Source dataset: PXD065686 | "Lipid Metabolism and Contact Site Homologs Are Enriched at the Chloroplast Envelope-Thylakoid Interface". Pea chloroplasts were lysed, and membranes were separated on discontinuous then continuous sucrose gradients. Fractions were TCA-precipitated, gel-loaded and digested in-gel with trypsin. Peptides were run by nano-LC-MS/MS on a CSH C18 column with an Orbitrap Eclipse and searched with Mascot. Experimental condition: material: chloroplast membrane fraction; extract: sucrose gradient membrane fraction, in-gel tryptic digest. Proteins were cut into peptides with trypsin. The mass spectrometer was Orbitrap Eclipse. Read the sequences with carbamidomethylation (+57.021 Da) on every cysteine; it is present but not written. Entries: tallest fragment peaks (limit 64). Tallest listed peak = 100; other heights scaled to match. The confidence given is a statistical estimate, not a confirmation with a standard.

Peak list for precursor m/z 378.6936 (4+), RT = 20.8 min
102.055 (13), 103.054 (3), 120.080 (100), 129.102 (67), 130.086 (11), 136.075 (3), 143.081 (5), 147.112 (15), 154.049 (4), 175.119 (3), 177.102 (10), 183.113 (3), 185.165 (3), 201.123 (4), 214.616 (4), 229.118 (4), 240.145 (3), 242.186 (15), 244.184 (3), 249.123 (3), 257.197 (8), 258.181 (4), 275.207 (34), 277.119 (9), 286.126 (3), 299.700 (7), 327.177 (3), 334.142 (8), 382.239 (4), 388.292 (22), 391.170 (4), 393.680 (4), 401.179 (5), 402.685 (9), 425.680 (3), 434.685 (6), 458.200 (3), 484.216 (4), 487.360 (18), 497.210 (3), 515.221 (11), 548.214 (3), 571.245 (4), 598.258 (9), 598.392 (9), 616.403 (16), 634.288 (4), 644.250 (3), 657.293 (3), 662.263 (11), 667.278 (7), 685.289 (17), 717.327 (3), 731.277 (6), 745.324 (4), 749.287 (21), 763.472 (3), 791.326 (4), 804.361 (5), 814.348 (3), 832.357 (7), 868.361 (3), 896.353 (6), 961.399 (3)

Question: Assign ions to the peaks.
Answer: 147.112 = y_1+, 275.207 = y_2+, 388.292 = y_3+, 487.360 = y_4+, 244.184 = y_4++, 616.403 = y_5+, 763.472 = y_6+, 382.239 = y_6++, 749.287 = b_7+, 896.353 = b_8+, 129.102 = y_1-H2O+, 130.086 = y_1-NH3+, 257.197 = y_2-H2O+, 258.181 = y_2-NH3+, 598.392 = y_5-H2O+, 299.700 = y_5-H2O++, 327.177 = b_3-CH4SO+, 571.245 = b_5-CH4SO+, 685.289 = b_7-CH4SO+, 731.277 = b_7-H2O+, 832.357 = b_8-CH4SO+, 961.399 = b_9-CH4SO+, 868.361 = a_8+, 201.123 = EV-CO internal, 229.118 = EV internal, 242.186 = IK internal, 249.123 = FE-CO internal, 277.119 = FE internal, 334.142 = GFE internal, 401.179 = RED internal, 458.200 = REDG internal, 548.214 = M(ox)RED internal, 102.055 = Imm-E, 120.080 = Imm-F

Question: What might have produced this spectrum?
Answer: SM(ox)REDGGFEVIKK, near certain, 99%

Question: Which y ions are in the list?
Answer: y1, y2, y3, y4, y5 and y6.

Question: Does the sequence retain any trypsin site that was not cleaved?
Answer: Cleavage did not occur after R3 and K12; the total is 2.

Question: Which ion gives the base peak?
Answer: You are looking at Imm-F at m/z 120.080, which corresponds to the immonium ion of phenylalanine.